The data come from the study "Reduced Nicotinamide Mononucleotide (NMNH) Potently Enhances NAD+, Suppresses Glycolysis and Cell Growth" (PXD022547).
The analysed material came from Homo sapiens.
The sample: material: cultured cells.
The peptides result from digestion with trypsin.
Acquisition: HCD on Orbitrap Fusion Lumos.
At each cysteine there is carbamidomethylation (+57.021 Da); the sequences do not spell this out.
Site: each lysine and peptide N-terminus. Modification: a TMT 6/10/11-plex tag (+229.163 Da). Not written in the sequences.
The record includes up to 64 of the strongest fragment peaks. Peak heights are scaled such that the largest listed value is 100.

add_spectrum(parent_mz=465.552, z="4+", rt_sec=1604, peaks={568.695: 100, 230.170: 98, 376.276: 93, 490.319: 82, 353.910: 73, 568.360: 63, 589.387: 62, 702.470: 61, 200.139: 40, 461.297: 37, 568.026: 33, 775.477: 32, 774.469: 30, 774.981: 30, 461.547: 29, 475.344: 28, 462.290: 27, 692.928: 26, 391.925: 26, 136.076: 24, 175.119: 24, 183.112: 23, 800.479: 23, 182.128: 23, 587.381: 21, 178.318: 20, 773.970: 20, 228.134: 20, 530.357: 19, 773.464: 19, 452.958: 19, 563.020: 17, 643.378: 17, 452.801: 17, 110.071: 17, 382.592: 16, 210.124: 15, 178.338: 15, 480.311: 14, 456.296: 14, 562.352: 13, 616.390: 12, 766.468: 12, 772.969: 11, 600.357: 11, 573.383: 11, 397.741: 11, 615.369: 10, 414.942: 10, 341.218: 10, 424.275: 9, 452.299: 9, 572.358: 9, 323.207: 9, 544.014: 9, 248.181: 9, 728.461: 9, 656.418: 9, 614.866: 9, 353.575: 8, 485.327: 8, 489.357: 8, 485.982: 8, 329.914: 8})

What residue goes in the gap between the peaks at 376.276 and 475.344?
gap=99.068; residue=valine (V); residue mass=99.068

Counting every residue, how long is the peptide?
The peptide is 9 residues long.

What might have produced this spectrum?
1. KKDGGPNVK (fairly high, 95%)

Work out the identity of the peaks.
{"cleaved tag": 230.17, "b3 3+": 353.91, "y1": 376.28, "b5 3+": 391.93, "b6 3+": 424.28, "precursor-NH3 4+": 461.30, "precursor-NH3 4+ isotope": 461.55, "b7 3+": 462.29, "y2": 475.34, "b3 2+": 530.36, "y3-NH3": 572.36, "b5 2+": 587.38, "y3": 589.39, "b7 2+": 692.93, "y6": 800.48}